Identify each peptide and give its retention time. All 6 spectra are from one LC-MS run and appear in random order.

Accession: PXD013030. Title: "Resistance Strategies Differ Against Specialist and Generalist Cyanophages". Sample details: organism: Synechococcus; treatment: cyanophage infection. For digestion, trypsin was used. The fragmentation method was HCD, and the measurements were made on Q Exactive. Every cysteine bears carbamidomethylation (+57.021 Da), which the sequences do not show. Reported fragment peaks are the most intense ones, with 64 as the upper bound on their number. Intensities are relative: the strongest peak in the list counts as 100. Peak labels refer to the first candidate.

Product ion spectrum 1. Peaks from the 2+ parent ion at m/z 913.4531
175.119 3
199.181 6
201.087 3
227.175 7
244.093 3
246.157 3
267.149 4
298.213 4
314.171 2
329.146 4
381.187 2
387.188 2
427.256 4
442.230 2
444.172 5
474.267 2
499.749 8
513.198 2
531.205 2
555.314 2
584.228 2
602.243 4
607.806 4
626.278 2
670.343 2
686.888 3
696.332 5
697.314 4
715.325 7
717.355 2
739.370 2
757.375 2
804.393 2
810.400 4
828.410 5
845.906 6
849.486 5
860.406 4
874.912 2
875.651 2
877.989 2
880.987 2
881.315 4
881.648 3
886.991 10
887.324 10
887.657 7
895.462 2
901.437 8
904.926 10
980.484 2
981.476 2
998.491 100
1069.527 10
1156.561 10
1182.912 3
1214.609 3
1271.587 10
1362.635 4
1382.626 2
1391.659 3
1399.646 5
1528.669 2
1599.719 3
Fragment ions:
998.491 → y9
1271.587 → y12
1156.561 → y11
1069.527 → y10
901.437 → y8
499.749 → y9²⁺
227.175 → b2
199.181 → a2
1399.646 → y13
828.410 → b8
444.172 → int. AEQD
329.146 → int. AEQ
298.213 → b3
810.400 → b8-H2O
427.256 → b4
246.157 → y2
201.087 → int. AE
1599.719 → y15
244.093 → int. QD
175.119 → y1
670.343 → b6
757.375 → b7
474.267 → y4
717.355 → y6
442.230 → int. IAEQ
980.484 → y9-H2O
555.314 → b5
1382.626 → y13-NH3
314.171 → int. IAE
Candidates, best first:
1) LIAEQDSAPPSNEEVAR (99%)
RT (min): 91.8

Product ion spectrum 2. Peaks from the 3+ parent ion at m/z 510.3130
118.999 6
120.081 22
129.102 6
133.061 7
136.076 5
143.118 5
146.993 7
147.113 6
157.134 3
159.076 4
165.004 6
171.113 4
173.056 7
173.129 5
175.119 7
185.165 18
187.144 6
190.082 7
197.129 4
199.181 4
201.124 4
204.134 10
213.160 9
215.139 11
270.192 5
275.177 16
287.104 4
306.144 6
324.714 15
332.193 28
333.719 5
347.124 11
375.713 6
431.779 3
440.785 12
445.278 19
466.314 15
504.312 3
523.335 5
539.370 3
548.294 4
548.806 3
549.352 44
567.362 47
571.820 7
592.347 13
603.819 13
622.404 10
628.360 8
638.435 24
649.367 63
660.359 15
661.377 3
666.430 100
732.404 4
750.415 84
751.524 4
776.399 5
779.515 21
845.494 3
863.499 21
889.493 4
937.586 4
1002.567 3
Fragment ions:
666.430 → b6
750.415 → y8
649.367 → y7
567.362 → b5
549.352 → b5-H2O
332.193 → y4
638.435 → a6
120.081 → immonium F
779.515 → b7
863.499 → y9
445.278 → y5
185.165 → int. VI-CO
324.714 → b6-H2O²⁺
466.314 → b4
592.347 → y6
440.785 → b8²⁺
215.139 → int. IT
204.134 → y2
213.160 → int. VI
175.119 → b3-H2O²⁺
129.102 → y1-H2O
375.713 → y8²⁺
187.144 → int. IT-CO
306.144 → int. TGF
147.113 → y1
173.129 → int. VT-CO
333.719 → b6²⁺
143.118 → int. LG-CO
270.192 → b2
937.586 → b9
171.113 → int. LG
201.124 → int. VT
751.524 → a7
197.129 → int. PV
159.076 → int. TG
732.404 → y8-H2O
431.779 → b8-H2O²⁺
539.370 → a5
845.494 → y9-H2O
504.312 → parent-H2O³⁺
Candidates, best first:
1) RLPVTVITGFLGAGK (99%)
RT (min): 188.0

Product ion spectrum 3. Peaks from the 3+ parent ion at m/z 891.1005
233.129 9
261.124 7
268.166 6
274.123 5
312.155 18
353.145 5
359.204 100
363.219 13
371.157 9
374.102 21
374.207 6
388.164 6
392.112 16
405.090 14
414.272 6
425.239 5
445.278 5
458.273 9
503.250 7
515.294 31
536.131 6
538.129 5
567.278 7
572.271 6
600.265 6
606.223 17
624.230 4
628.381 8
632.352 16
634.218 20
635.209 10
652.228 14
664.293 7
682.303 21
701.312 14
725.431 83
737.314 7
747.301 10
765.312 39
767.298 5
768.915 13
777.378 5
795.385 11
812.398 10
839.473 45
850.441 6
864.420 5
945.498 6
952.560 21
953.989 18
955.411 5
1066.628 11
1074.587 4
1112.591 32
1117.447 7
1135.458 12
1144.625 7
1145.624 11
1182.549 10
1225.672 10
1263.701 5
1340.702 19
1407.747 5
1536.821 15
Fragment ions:
359.204 → y3
725.431 → y7
839.473 → y8
765.312 → b6
1112.591 → y10
515.294 → y5
374.102 → b3-H2O
952.560 → y9
634.218 → b5-H2O
1340.702 → y12
312.155 → int. PVD
953.989 → y18²⁺
392.112 → b3
1536.821 → y14
701.312 → b6-CH4SO
652.228 → b5
363.219 → y7²⁺
768.915 → y14²⁺
1135.458 → b10
1225.672 → y11
747.301 → b6-H2O
458.273 → y4
371.157 → int. PDGT
233.129 → int. PY-CO
628.381 → y6
737.314 → a6
261.124 → int. PY
567.278 → int. PDGTPV
1117.447 → b10-H2O
388.164 → int. CLN
268.166 → int. PLG
374.207 → int. PYL
425.239 → int. PVDI
274.123 → int. IC
624.230 → a5
Candidates, best first:
1) EDM(ox)PYLPDGTPVDICLNPLGVPSR (99%)
RT (min): 208.1

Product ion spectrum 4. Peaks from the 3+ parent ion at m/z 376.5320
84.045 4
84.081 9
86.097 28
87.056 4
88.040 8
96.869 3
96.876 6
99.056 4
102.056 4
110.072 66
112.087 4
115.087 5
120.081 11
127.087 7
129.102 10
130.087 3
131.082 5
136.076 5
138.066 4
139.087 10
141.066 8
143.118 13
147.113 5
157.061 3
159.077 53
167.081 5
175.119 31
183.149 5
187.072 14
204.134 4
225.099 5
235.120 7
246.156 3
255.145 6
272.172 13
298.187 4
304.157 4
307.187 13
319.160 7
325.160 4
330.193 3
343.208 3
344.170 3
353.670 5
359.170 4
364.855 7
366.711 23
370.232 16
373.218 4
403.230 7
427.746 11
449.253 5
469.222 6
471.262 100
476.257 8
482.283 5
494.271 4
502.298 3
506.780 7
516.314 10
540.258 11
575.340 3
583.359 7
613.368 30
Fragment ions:
471.262 → y8²⁺
159.077 → a2
175.119 → y1
86.097 → immonium L/I
370.232 → y6²⁺
187.072 → b2
272.172 → y2
427.746 → y7²⁺
88.040 → a1
583.359 → y5
506.780 → y9²⁺
255.145 → y2-NH3
373.218 → y3
359.170 → int. SDR
112.087 → immonium R-NH3
Candidates, best first:
1) DASDRPLTPR (99%)
RT (min): 55.3

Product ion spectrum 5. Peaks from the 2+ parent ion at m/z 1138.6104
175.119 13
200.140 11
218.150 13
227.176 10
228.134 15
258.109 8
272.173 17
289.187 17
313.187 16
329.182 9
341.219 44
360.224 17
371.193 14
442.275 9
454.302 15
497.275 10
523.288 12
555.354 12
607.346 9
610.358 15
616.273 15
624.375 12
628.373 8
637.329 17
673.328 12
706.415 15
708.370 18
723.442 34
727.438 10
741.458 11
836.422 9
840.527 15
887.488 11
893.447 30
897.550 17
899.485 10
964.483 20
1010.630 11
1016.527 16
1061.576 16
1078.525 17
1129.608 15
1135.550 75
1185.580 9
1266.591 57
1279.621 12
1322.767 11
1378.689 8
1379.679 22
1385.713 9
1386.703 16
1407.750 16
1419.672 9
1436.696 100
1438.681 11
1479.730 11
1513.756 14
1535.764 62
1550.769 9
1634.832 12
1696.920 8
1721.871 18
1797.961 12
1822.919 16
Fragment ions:
1436.696 → y15
1135.550 → y12
1535.764 → y16
1266.591 → y13
341.219 → b3
723.442 → b7-H2O
893.447 → y9
1379.679 → y14
964.483 → y10
1721.871 → y18
708.370 → y7
1078.525 → y11
289.187 → y3
637.329 → y6
897.550 → b9
360.224 → y4
1016.527 → y21-H2O²⁺
1822.919 → y19
1129.608 → parent-H2O²⁺
840.527 → b8
228.134 → int. IN
454.302 → b4
218.150 → y2
624.375 → b6-H2O
555.354 → b5
1634.832 → y17
523.288 → y5
1010.630 → b10
741.458 → b7
200.140 → y2-H2O
227.176 → b2
1419.672 → y15-NH3
329.182 → int. NIT
836.422 → y8
Candidates, best first:
1) IINITSVVGLMGNAGQANYAAAK (99%)
RT (min): 215.6

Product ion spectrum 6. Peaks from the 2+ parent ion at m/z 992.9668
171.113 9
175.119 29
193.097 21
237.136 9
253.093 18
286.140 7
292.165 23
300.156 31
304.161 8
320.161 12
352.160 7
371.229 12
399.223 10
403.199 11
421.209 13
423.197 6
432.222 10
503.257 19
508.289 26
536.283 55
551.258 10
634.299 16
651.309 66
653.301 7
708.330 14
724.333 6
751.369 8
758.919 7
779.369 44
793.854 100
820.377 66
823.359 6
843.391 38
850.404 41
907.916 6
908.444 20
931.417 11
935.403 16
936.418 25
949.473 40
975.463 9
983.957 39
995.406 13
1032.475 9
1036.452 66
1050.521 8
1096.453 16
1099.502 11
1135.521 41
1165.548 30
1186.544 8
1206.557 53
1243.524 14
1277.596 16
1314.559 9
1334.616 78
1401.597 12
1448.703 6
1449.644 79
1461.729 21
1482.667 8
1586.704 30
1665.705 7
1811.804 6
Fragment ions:
793.854 → y14²⁺
1449.644 → y13
1334.616 → y12
651.309 → b6
820.377 → y6
1036.452 → y8
536.283 → b5
1206.557 → y10
779.369 → b8
1135.521 → y9
850.404 → b9
949.473 → b10
983.957 → parent-H2O²⁺
843.391 → y15²⁺
300.156 → b3
1165.548 → b12
1586.704 → y14
175.119 → y1
508.289 → a5
936.418 → y17²⁺
503.257 → y4
253.093 → int. HD
1277.596 → y11
634.299 → y5
935.403 → y7
708.330 → b7
371.229 → a4
432.222 → y3
399.223 → b4
237.136 → int. VH
171.113 → b2
304.161 → y2
1482.667 → b14
1050.521 → b11
751.369 → a8
352.160 → int. VHD
286.140 → int. GEV
423.197 → int. GEVH
907.916 → y16²⁺
Candidates, best first:
1) IGEVHDGAAVTDWMAQER (99%)
RT (min): 143.4